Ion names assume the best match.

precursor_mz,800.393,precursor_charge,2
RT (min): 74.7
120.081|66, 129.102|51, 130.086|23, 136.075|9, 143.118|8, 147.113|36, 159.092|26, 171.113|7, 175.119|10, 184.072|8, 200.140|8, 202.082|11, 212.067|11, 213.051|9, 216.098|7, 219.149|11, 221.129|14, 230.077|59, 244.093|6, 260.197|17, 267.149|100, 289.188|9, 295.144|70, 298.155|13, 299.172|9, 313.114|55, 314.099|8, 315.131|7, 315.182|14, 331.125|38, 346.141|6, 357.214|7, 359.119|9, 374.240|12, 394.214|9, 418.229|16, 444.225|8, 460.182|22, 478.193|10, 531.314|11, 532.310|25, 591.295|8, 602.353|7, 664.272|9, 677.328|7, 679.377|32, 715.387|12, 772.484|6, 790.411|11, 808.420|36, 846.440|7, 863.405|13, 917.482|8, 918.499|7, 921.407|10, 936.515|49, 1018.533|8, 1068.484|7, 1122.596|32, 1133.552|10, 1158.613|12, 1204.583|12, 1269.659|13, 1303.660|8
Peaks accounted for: 147.113 [y1 +K]; 260.197 [y2 +I]; 374.240 [y3 +N]; 532.310 [y5 +GT]; 679.377 [y6 +F]; 808.420 [y7 +E]; 936.515 [y8 +K]; 1122.596 [y9 +W]; 1269.659 [y10 +F]; 230.077 [b2 +ND]; 331.125 [b3 +T]; 478.193 [b4 +F]; 664.272 [b5 +W]; 921.407 [b7 +KE]; 1068.484 [b8 +F]; 129.102 [y1-H2O]; 130.086 [y1-NH3]; 357.214 [y3-NH3]; 790.411 [y7-H2O]; 918.499 [y8-H2O]; 212.067 [b2-H2O]; 213.051 [b2-NH3]; 313.114 [b3-H2O]; 314.099 [b3-NH3]; 460.182 [b4-H2O]; 202.082 [a2]; 216.098 [internal TN]; 315.182 [internal WK]; 444.225 [internal WKE]; 591.295 [internal FWKE]; 120.081 [imm F]; 159.092 [imm W]
Candidates:
#1 NDTFWKEFGTNIK 99%
Chemical formula: C74H106N18O22
Calculated mass: 1598.7729 Da
Share of listed intensity explained: 62%
Cleavages seen: 10 of 12
Stretches of unproven order: N1-D2, G9-T10

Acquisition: Species of origin: Homo sapiens. Recorded for this sample: clinical group: histologically normal; time: fetal; material: liver; extract: basic reversed-phase peptide fractionation; method: basic reversed-phase fractionation, LTQ Orbitrap Elite; fraction: 21. The method of fragmentation was HCD.